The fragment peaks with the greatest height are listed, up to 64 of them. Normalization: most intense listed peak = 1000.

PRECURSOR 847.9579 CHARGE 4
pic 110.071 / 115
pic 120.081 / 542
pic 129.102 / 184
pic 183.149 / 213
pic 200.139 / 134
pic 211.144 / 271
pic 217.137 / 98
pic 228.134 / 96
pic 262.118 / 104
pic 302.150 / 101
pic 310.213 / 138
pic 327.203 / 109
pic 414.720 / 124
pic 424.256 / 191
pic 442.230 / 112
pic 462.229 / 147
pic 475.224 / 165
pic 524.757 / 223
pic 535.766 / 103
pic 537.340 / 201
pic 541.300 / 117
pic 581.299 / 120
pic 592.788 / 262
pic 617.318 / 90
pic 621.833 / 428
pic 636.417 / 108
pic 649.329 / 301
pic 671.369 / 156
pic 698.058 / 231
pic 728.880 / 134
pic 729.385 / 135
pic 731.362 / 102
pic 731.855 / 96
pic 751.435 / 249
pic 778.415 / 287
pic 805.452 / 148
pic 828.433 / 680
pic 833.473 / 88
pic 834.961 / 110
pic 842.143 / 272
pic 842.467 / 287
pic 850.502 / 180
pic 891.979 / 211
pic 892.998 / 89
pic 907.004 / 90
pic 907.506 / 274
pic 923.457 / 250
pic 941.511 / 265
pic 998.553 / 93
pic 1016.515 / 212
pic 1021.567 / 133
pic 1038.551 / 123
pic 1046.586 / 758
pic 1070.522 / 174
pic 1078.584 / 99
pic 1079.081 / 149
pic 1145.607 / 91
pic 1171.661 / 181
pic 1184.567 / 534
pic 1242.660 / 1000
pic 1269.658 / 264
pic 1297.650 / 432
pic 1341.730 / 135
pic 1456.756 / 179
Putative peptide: FIRFC(pam)NAFNIPLVNLVDVPGFLPGKNQER - 35%; else something else - 65%
Precursor neutral mass: 3387.802 Da
Marked peaks:
pic 110.071 / 115 [unknown]
pic 120.081 / 542 [immonium F]
pic 129.102 / 184 [unknown]
pic 183.149 / 213 [IP-28 internal]
pic 200.139 / 134 [NI-28 internal]
pic 211.144 / 271 [IP internal]
pic 217.137 / 98 [unknown]
pic 228.134 / 96 [NI internal]
pic 262.118 / 104 [FN internal]
pic 302.150 / 101 [PGF internal]
pic 310.213 / 138 [PLV internal]
pic 327.203 / 109 [LVN internal]
pic 414.720 / 124 [y7^2]
pic 424.256 / 191 [PLVN internal]
pic 442.230 / 112 [NLVD internal]
pic 462.229 / 147 [b7^2]
pic 475.224 / 165 [unknown]
pic 524.757 / 223 [unknown]
pic 535.766 / 103 [b8^2]
pic 537.340 / 201 [PLVNL internal]
pic 541.300 / 117 [unknown]
pic 581.299 / 120 [unknown]
pic 592.788 / 262 [b9^2]
pic 617.318 / 90 [unknown]
pic 621.833 / 428 [y11^2]
pic 636.417 / 108 [unknown]
pic 649.329 / 301 [b10^2]
pic 671.369 / 156 [y12^2]
pic 698.058 / 231 [y19^3]
pic 728.880 / 134 [y13^2]
pic 729.385 / 135 [y13^2 isotope]
pic 731.362 / 102 [unknown]
pic 731.855 / 96 [unknown]
pic 751.435 / 249 [unknown]
pic 778.415 / 287 [y14^2]
pic 805.452 / 148 [unknown]
pic 828.433 / 680 [y7]
pic 833.473 / 88 [unknown]
pic 834.961 / 110 [y15^2]
pic 842.143 / 272 [unknown]
pic 842.467 / 287 [unknown]
pic 850.502 / 180 [unknown]
pic 891.979 / 211 [y16^2]
pic 892.998 / 89 [unknown]
pic 907.004 / 90 [unknown]
pic 907.506 / 274 [unknown]
pic 923.457 / 250 [b7]
pic 941.511 / 265 [y8]
pic 998.553 / 93 [unknown]
pic 1016.515 / 212 [unknown]
pic 1021.567 / 133 [unknown]
pic 1038.551 / 123 [unknown]
pic 1046.586 / 758 [y19^2]
pic 1070.522 / 174 [b8]
pic 1078.584 / 99 [unknown]
pic 1079.081 / 149 [unknown]
pic 1145.607 / 91 [y10]
pic 1171.661 / 181 [unknown]
pic 1184.567 / 534 [b9]
pic 1242.660 / 1000 [y11]
pic 1269.658 / 264 [a10]
pic 1297.650 / 432 [b10]
pic 1341.730 / 135 [y12]
pic 1456.756 / 179 [y13]

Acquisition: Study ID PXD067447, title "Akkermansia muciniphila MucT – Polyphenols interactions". Species: Akkermansia muciniphila ATCC BAA-835. Sample conditions: strain: MucT (ATCC BAA-835); material: cells; medium: basal medium; treatment: vehicle control; time: 21 h. Enzyme used for proteolysis: trypsin. The spectra come from Orbitrap Exploris 480, and fragmentation was by HCD.